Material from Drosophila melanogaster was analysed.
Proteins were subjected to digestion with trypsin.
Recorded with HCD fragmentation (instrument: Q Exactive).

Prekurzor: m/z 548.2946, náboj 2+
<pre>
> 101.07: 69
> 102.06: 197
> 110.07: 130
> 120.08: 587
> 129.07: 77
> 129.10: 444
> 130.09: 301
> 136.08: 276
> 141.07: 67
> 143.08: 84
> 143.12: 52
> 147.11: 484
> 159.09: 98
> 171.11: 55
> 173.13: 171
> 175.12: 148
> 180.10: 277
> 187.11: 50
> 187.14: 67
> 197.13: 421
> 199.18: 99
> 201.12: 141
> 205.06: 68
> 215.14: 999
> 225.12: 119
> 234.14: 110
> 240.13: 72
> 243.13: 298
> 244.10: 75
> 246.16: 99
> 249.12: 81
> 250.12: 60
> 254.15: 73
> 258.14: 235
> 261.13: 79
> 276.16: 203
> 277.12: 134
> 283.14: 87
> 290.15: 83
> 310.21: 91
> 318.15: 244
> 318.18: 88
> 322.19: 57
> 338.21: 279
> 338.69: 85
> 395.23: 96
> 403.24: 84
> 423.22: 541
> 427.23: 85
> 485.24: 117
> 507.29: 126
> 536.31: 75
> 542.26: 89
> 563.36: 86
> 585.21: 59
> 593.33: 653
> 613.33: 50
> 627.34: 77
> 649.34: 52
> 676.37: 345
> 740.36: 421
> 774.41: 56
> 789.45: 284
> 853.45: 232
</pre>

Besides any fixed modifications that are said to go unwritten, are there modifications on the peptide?
Yes, specifically oxidation on M4.

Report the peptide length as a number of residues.
Length: 9 residues.

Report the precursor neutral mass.
It is 1094.575 Da, since (m/z − 1.00728) × 2 gives that value.

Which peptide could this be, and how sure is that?
ELLM[Oxidation]GIFEK, 90%

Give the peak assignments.
* 102.06 = a_1
* 120.08 = imm(F)
* 129.10 = y_1-18
* 130.09 = y_1-17
* 143.12 = internal GI-28
* 147.11 = y_1
* 171.11 = internal GI
* 205.06 = internal M[Oxidation]G
* 215.14 = a_2
* 225.12 = b_2-18
* 243.13 = b_2
* 249.12 = internal FE-28
* 258.14 = y_2-18
* 261.13 = internal LM[Oxidation]
* 276.16 = y_2
* 277.12 = internal FE
* 318.15 = internal LM[Oxidation]G
* 318.18 = internal GIF
* 338.21 = b_3-18
* 395.23 = y_7-64^2
* 423.22 = y_3
* 427.23 = y_7^2
* 485.24 = b_4-18
* 536.31 = y_4
* 542.26 = b_5-18
* 593.33 = y_5
* 676.37 = y_6-64
* 740.36 = y_6
* 789.45 = y_7-64
* 853.45 = y_7